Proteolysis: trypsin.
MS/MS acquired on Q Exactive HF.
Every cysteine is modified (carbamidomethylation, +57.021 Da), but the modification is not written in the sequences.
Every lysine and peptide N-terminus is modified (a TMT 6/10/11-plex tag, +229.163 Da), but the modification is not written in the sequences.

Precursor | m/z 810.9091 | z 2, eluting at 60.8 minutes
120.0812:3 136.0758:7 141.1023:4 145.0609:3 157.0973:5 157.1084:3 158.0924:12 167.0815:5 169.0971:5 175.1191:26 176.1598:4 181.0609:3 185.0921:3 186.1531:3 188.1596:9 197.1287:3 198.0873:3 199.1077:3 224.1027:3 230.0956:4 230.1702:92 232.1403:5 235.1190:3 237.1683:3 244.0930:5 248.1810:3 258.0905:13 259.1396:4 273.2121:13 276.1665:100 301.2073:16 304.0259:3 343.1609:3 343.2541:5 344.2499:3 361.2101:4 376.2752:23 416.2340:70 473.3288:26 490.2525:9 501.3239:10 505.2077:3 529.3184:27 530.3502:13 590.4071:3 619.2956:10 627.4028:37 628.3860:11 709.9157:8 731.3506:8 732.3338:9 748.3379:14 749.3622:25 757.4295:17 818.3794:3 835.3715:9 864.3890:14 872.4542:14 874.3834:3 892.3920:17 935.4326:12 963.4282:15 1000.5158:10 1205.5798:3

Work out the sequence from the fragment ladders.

Precursor m/z = 810.9091, charge = 2+, neutral mass = 1619.804 Da.

For the y series, read from the C-terminus and start from water plus a proton (19.018):
y1 175.1191: +156.1013 = R
y2 276.1665: +101.0474 = T
y ion 749.3622: +473.1957 = a stretch that the mass alone does not identify
y ion 864.3890: +115.0268 = maybe D
y ion 1205.5798: +341.1908 = a stretch that the mass alone does not identify
Difference between MH+ and the last y ion: 415.23 = possibly W, or A + D, or E + G, after taking off the terminal +229.16

b series | from N-terminus | start H+ (1.007):
b1 301.2073: +300.2000 = A with the terminal +229.16
b2 416.2340: +115.0267 = D
b3 529.3184: +113.0844 = L/I
b4 628.3860: +99.0676 = V
b5 757.4295: +129.0435 = E
b6 872.4542: +115.0247 = maybe D
b7 1000.5158: +128.0616 = Q

Given the precursor mass, the b ion at 1000.5158 and the y ion at 276.1665 break bonds that are 345.14 apart: a stretch that the mass alone does not identify

These singly charged ions give only part of the sequence: ADLVE{115.0247}Q{345.14}TR. Leu and Ile weigh the same, so both are written L.

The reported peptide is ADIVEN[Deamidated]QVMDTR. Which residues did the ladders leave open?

115.0247 = N[Deamidated] (calculated 115.027)
345.14 = VMD (calculated 345.136)
Peptide mass: 1619.803 Da (calculated).

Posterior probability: 99%
Ion assignments: y1 175.1191, y2 276.1665, y6 749.3622, y7 864.3890, y10 1205.5798, b1 301.2073, b2 416.2340, b3 529.3184, b4 628.3860, b5 757.4295, b6 872.4542, b7 1000.5158, y1-H2O 157.1084, y1-NH3 158.0924, y2-NH3 259.1396, y4-NH3 505.2077, y6-H2O 731.3506, y6-NH3 732.3338, a1 273.2121, a3 501.3239, int. N[Deamidated]Q 244.0930, int. N[Deamidated]QV 343.1609, intact tag 230.1702